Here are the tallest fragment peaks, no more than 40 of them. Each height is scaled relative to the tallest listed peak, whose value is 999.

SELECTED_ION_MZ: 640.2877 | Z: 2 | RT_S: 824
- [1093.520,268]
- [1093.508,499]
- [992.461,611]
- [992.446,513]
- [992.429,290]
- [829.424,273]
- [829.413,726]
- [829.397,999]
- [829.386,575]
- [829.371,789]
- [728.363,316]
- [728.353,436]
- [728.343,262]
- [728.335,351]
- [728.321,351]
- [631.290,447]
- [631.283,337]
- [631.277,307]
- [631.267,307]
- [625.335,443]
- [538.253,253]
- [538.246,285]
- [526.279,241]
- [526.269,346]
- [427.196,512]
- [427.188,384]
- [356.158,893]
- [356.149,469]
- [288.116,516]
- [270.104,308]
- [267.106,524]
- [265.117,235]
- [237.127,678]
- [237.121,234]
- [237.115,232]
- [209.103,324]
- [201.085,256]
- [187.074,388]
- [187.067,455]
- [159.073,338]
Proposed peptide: GETYTCVVAHEA [very high]
Modified residues: none
Precursor error: +4.5 ppm
Cleavages seen: 8 of 11
From protein: Immunoglobulin heavy constant mu (IGHM, P01871)
Residues: 408-419
Taxon: Homo sapiens
Observed mass: 1278.561 Da
Labelled peaks: 356.158 (y3) | 427.196 (y4) | 526.269 (y5) | 625.335 (y6) | 728.343 (y7) | 829.386 (y8) | 992.446 (y9) | 1093.508 (y10) | 187.074 (b2) | 288.116 (b3) | 201.085 (y2-H2O) | 538.246 (y10-H2O^2) | 270.104 (b3-H2O) | 159.073 (a2) | 631.277 (parent-H2O^2)

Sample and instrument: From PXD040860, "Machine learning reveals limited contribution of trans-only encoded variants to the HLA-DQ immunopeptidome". The sample material stems from Homo sapiens. Recorded for this sample: run type: fraction series; strain: IHW09093; material: HLA-homozygous B lymphoblastoid cells; medium: RPMI with 15% fetal bovine serum and sodium pyruvate; extract: HLA-DQ-bound peptides (SPVL3 antibody affinity eluate); fraction: RP-HPLC fraction 18. No protease was added before measurement. Instrument of acquisition: TripleTOF 5600.